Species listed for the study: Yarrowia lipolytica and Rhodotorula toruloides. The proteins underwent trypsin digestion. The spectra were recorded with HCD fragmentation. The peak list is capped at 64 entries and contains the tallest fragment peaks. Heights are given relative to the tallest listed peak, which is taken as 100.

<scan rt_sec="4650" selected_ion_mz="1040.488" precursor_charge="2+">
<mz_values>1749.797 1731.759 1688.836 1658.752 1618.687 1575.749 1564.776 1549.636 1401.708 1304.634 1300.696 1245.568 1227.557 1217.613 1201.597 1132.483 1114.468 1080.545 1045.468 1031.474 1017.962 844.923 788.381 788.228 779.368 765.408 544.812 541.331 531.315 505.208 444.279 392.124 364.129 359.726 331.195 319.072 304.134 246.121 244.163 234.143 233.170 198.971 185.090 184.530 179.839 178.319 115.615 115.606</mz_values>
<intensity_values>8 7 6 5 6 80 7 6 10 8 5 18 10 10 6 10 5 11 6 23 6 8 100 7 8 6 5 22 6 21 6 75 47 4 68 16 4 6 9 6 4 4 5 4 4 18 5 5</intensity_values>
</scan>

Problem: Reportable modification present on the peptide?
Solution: Yes. To report: N-ethylmaleimide on C1.

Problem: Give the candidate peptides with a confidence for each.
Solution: C[Nethylmaleimide]YIPSSSHSDLSFSLPSK (almost certain, 99%)

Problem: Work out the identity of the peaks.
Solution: int(PS) (185.090), y2 (234.143), y3 (331.195), a2 (364.129), b2 (392.124), y4 (444.279), b3 (505.208), y5 (531.315), y7 (765.408), y15-H2O++ (779.368), y15++ (788.381), y16++ (844.923), parent-H2O++ (1031.474), y10 (1080.545), y11 (1217.613), y12 (1304.634), y15 (1575.749), y16 (1688.836), b15-H2O (1731.759)

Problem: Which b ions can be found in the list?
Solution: b2 and b3.